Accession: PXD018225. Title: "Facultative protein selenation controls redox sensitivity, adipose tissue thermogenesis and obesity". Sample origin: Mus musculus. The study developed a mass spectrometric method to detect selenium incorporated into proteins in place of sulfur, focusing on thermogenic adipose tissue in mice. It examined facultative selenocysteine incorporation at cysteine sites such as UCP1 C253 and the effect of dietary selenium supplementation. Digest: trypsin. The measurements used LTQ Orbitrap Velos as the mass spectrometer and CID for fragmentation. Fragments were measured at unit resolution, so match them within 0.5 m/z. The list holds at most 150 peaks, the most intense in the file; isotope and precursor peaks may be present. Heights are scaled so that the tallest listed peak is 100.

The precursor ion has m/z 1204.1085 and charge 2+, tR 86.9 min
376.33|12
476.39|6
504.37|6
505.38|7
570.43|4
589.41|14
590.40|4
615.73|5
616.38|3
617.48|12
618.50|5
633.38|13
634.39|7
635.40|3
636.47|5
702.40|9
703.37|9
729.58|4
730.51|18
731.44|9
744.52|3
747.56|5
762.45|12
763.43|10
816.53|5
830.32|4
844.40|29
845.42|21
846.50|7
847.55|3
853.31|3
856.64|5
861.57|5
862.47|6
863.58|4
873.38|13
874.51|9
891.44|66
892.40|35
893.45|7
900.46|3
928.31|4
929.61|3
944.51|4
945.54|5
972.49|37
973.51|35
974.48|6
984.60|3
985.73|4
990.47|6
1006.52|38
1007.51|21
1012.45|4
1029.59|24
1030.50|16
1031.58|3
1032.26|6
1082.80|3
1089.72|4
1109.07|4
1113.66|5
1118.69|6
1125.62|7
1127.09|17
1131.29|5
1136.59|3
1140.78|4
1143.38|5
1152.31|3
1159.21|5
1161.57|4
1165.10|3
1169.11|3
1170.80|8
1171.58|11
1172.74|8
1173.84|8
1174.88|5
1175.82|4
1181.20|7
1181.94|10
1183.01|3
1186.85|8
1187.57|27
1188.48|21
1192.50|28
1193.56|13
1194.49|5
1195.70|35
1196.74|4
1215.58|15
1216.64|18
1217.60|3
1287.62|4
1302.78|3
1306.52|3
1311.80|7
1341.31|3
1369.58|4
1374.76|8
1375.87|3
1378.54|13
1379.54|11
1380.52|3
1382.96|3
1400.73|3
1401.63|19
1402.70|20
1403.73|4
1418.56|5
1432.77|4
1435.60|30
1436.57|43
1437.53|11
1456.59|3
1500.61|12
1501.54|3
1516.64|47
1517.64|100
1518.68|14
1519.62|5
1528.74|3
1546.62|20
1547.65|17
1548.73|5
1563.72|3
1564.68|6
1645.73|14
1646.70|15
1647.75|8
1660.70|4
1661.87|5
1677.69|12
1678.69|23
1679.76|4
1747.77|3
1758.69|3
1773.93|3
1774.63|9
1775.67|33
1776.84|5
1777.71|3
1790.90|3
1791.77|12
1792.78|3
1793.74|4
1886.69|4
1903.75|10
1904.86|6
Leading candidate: (tmt)-Q(-nh3)YLLNQGWWDEEQEK(tmt), probability 0.40 / (tmt)-QYLLNQ(-nh3)GWWDEEQEK(tmt), probability 0.15 / (tmt)-QYLLN(-nh3)QGWWDEEQEK(tmt), probability 0.15 / something else, probability 0.30
Ion assignments for the first candidate: 376.33 [y1], 505.38 [y2], 633.38 [y3], 762.45 [y4], 891.44 [y5], 1006.52 [y6], 1192.50 [y7], 1378.54 [y8], 1435.60 [y9], 1563.72 [y10], 1677.69 [y11], 1790.90 [y12], 1903.75 [y13], 504.37 [b2], 617.48 [b3], 730.51 [b4], 844.40 [b5], 972.49 [b6], 1029.59 [b7], 1215.58 [b8], 1401.63 [b9], 1516.64 [b10], 1645.73 [b11], 1774.63 [b12], 616.38 [y3-NH3], 873.38 [y5-H2O], 1418.56 [y9-NH3], 1546.62 [y10-NH3], 1660.70 [y11-NH3], 1012.45 [b7-NH3], 589.41 [a3], 702.40 [a4], 816.53 [a5], 944.51 [a6], 1187.57 [a8], 618.50 [b3 isotope], 731.44 [b4 isotope], 845.42 [b5 isotope], 874.51 [y5-H2O isotope], 892.40 [y5 isotope], 1007.51 [y6 isotope], 1030.50 [b7 isotope], 1193.56 [y7 isotope], 1379.54 [y8 isotope], 1402.70 [b9 isotope], 1547.65 [y10-NH3 isotope], 1646.70 [b11 isotope], 1904.86 [y13 isotope]